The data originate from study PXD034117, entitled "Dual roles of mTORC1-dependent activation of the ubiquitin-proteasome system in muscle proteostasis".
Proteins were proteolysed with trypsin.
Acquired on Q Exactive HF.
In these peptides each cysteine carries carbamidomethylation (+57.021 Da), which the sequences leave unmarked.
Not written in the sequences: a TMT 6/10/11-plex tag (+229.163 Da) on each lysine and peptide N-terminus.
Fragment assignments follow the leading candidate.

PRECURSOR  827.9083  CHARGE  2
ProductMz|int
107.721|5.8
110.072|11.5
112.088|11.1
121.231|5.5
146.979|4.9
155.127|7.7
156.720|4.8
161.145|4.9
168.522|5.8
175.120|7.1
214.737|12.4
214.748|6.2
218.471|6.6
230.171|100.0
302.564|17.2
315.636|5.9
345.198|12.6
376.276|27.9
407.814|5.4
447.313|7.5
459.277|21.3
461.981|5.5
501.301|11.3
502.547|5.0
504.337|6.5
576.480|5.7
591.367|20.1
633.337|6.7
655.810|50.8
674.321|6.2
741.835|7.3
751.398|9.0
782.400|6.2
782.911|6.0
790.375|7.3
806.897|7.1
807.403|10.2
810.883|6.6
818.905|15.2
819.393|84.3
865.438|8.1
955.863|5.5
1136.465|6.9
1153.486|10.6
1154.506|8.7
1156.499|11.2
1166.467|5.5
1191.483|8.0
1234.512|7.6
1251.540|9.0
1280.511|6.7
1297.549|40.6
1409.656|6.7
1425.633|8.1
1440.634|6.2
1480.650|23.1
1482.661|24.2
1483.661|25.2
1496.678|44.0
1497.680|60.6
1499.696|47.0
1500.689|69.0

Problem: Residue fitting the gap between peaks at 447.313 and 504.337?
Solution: Spacing 57.024 -> glycine (G), residue mass 57.021.

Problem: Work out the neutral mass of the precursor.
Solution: The calculation (m/z − 1.00728) × 2 returns 1653.802 Da.

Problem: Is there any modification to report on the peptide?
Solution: No, there is none to report.

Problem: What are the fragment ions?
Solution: y1 +K at 376.276, y2 +A at 447.313, y3 +G at 504.337, y4 +S at 591.367, y5 +C at 751.398, y6 +N at 865.438, y8 +CE at 1154.506, y9 2+ +R at 655.810, b1 +D at 345.198, b2 +R at 501.301, b4 +CE at 790.375, b8-NH3 at 1191.483, a3 at 633.337, prec-H2O 2+ at 818.905, prec-NH3 2+ at 819.393, imm(R-NH3) at 112.088, whole tag at 230.171

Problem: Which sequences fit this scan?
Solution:
- DRCENCSGAK (very strong, 99%)